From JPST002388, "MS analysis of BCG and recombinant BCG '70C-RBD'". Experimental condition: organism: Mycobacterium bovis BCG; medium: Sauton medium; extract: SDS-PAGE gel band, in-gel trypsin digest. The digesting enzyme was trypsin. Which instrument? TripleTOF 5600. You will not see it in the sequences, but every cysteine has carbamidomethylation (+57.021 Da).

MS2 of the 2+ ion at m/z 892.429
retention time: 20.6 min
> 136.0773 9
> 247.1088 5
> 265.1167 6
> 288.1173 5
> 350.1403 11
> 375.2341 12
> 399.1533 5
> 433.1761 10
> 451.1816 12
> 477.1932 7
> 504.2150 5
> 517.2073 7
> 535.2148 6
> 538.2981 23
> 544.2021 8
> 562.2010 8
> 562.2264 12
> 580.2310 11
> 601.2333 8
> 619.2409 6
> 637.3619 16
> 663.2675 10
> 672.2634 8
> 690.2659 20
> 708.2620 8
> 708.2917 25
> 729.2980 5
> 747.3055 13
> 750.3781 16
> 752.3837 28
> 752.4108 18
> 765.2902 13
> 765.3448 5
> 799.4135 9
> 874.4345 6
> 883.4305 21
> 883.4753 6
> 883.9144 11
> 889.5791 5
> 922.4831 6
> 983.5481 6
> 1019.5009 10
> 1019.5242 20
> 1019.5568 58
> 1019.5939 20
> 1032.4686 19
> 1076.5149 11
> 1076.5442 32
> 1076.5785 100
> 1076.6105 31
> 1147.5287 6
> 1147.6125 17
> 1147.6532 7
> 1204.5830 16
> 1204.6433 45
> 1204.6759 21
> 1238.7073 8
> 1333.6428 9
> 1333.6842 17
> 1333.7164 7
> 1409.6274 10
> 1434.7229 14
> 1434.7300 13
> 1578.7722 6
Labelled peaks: immonium Y = 136.0773, int. YT-H2O = 247.1088, int. YT = 265.1167, int. TEG = 288.1173, b3 = 350.1403, y3 = 375.2341, b4-H2O = 433.1761, b4 = 451.1816, y4 = 538.2981, b5 = 580.2310, b6-H2O = 619.2409, y5 = 637.3619, b7-H2O = 690.2659, b7 = 708.2917, b8-H2O = 747.3055, y6 = 752.3837, b8 = 765.2902, precursor-H2O^2+ = 883.4305, precursor-NH3^2+ = 883.9144, y8 = 922.4831, y9 = 1019.5568, b11 = 1032.4686, y10 = 1076.5785, y11 = 1147.6125, y12 = 1204.6433, y13 = 1333.6842, b14 = 1409.6274, y14 = 1434.7229
Top hit: GEYTEGAGPGIDVYSLR
ID confidence: confident, 99%
Other candidates: n/a
Modifications: none; Elemental formula: C78H118N20O28; Calculated monoisotopic mass: 1782.8424 Da; Backbone bonds with an ion: 11 of 16; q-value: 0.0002; Order not shown by the fragments: G1-Y3, G10-I11, S15-R17